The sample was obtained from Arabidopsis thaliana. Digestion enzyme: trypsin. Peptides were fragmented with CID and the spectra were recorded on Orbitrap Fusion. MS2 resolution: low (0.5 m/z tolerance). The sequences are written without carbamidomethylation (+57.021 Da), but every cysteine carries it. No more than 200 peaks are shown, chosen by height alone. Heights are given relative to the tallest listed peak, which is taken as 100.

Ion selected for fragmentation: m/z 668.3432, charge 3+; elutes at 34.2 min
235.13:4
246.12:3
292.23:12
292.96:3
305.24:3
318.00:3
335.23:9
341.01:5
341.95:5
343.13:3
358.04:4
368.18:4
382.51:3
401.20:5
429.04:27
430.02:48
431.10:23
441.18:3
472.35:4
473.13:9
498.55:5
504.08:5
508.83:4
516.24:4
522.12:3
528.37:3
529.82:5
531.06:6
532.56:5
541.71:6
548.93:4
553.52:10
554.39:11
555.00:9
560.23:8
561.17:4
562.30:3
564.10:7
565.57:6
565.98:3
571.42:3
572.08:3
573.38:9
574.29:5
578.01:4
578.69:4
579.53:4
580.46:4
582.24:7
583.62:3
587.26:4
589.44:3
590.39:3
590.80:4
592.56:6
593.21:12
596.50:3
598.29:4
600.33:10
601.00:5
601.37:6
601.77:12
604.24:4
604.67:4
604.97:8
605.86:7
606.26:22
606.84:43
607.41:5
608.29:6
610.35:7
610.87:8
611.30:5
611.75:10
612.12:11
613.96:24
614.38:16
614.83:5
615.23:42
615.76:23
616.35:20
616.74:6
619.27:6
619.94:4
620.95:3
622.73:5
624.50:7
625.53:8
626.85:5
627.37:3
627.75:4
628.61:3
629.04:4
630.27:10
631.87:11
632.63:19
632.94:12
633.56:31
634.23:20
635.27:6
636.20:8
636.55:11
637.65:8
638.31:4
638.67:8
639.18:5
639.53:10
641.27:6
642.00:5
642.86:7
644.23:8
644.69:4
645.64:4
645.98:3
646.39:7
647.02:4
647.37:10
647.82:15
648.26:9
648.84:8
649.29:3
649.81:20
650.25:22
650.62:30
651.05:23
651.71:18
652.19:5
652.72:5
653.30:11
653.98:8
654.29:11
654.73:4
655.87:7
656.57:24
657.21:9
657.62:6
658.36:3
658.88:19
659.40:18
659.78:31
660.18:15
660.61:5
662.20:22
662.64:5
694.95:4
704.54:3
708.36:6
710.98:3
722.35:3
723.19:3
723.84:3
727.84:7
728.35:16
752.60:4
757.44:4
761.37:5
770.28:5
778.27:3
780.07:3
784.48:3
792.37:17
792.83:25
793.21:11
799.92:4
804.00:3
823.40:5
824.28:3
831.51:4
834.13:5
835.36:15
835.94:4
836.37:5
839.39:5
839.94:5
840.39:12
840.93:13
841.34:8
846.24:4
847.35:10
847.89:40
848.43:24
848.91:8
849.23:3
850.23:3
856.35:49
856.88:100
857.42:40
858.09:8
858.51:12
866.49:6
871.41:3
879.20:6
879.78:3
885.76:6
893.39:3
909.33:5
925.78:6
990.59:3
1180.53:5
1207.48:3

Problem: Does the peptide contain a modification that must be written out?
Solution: Negative.

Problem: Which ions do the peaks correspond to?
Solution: 856.88: y14(2+), 430.02: y7(2+) or b7-18(2+), 613.96: y10(2+), 792.37: y13(2+), 728.35: y12(2+), 601.77: b10(2+), 292.23: b2, 840.39: y7-18, 647.37: y5-17 or b5-17, 335.23: y2, 573.38: b9(2+)

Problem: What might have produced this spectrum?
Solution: YKQEDIVLRGHSIECR
Match probability: 99%

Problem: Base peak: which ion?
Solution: That peak, m/z 856.88, is y14(2+): the last 14 residues (QEDIVLRGHSIECR), charge 2+.

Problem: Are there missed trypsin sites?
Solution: 2 (after K2 and R9).

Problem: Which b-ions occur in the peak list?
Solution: b2, b9 and b10.